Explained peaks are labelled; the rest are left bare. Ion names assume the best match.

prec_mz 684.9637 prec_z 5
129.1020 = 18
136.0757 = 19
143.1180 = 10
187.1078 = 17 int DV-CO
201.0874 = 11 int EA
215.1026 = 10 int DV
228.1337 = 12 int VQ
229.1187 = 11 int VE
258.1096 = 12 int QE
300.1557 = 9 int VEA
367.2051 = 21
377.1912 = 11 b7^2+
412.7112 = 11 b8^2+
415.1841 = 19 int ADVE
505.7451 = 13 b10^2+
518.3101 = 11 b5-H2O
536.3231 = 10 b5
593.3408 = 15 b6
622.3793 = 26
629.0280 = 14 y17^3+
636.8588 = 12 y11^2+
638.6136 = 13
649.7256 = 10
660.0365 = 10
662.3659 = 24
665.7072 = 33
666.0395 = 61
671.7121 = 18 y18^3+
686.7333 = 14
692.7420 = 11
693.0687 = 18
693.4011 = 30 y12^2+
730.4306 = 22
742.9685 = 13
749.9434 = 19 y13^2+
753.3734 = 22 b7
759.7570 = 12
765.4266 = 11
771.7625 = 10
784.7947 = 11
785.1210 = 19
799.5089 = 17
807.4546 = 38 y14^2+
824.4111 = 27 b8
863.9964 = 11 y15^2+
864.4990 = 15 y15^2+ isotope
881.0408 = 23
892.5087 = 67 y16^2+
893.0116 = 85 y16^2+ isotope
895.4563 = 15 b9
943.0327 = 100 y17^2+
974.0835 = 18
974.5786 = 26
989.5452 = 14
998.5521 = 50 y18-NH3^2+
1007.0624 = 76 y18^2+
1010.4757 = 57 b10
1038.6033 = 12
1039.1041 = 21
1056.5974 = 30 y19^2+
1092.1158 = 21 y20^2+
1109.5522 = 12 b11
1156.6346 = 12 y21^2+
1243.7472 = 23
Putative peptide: AHITLGC(+57.02)AADVEAVQTGLDLLEILRQEKGGSR, 99%
Molecular formula: C145H246N44O49S | Precursor mass error: -0.3 ppm | Organism: Homo sapiens | Neutral mass: 3419.782 Da | Residues whose order the peaks leave open: A1-L5, E22-R32

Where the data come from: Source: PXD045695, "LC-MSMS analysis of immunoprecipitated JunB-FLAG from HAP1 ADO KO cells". The sample comes from Homo sapiens. The sample: strain: HAP1; material: cells; genotype: ADO knockout, transfected with JUNB-FLAG plasmid; health: chronic myelogenous leukemia derived cell line; treatment: non-targeting control siRNA; dose: 25 nM siRNA; medium: IMDM; extract: JUNB-FLAG immunoprecipitation (Flag-Trap), Arg-C digest. Measured on Orbitrap Eclipse (HCD).